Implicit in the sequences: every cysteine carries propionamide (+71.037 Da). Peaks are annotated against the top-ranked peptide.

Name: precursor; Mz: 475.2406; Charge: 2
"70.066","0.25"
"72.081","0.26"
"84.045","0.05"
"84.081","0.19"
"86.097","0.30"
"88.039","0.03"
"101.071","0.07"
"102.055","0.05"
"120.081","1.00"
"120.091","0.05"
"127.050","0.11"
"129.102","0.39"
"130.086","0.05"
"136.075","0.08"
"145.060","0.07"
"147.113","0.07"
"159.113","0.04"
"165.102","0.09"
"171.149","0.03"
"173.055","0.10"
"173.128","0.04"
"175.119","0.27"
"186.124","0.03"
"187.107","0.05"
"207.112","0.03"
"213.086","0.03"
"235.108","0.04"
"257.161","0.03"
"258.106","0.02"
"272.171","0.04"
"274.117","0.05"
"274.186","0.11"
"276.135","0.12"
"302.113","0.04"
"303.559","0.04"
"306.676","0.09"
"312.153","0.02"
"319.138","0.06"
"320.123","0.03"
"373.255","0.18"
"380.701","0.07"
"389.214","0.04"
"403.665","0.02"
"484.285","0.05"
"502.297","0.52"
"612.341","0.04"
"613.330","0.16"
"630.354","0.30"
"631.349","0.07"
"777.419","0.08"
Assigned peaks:
  120.081 Imm-F
  502.297 y4
  630.354 y5
  175.119 y1
  72.081 Imm-V
  373.255 y3
  613.330 y5-17
  276.135 int(FQ)
  274.186 y2
  173.055 b2
  306.676 y5-18^2
  777.419 y6
  380.701 y6-17^2
  101.071 Imm-Q
  145.060 a2
  102.055 Imm-E
  84.045 Imm-E-18
  484.285 y4-18
  389.214 y6^2
  612.341 y5-18
  302.113 b3-18
  320.123 b3
  257.161 y2-17
  88.039 Imm-D
  258.106 int(QE)
Assignment: GDFQEVVR
Est. probability: 0.99
Alternatives: none in contention
Formula: C41H64N12O14
Calculated monoisotopic mass: 948.4665 Da
Precursor error: +0.2 ppm
Bond coverage: 6 of 7
Measured neutral mass: 948.467 Da
Residues whose order the peaks leave open: G1-D2

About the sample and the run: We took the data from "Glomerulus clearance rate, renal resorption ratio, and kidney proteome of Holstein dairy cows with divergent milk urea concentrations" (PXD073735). The sample was taken from Bos taurus. Recorded for this sample: strain: German Holstein; material: kidney cortex and medulla; medium: total mixed ration, 15% crude protein. The digesting enzyme was trypsin. Measurements were performed with Q Exactive HF as the instrument.